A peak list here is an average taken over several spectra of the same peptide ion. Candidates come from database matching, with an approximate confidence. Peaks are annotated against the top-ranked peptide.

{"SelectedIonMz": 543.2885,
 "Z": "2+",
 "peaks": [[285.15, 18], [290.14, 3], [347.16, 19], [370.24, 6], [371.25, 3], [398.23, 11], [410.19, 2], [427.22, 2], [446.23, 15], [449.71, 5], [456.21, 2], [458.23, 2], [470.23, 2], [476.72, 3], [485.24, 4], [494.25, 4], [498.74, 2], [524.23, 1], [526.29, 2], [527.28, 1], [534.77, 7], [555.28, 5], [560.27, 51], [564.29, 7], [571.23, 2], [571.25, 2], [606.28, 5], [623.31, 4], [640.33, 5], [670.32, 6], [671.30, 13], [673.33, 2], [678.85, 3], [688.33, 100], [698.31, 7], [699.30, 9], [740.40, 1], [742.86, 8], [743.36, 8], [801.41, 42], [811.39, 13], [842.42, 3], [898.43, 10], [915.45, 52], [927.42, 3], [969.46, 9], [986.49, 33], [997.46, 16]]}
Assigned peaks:
mz,ion
290.14,y2
347.16,y3
446.23,y4
560.27,y5
688.33,y6
801.41,y7
915.45,y8
458.23,y8 2+
986.49,y9
285.15,b3
398.23,b4
526.29,b5
640.33,b6
670.32,y6-H2O
671.30,y6-NH3
898.43,y8-NH3
449.71,y8-NH3 2+
969.46,y9-NH3
623.31,b6-NH3
370.24,a4
534.77,p-NH3 2+
427.22,ANLQ internal
470.23,NLQN internal
371.25,a4 isotope
527.28,b5 isotope
Candidates:
* VANLQNVGDR [0.99]
Chemical formula: C44H76N16O16
Calculated mass: 1084.5625 Da
Order not fixed by the main ion series: D9-R10

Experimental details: The biological material was derived from Zea mays. The peptide ions were fragmented by CID.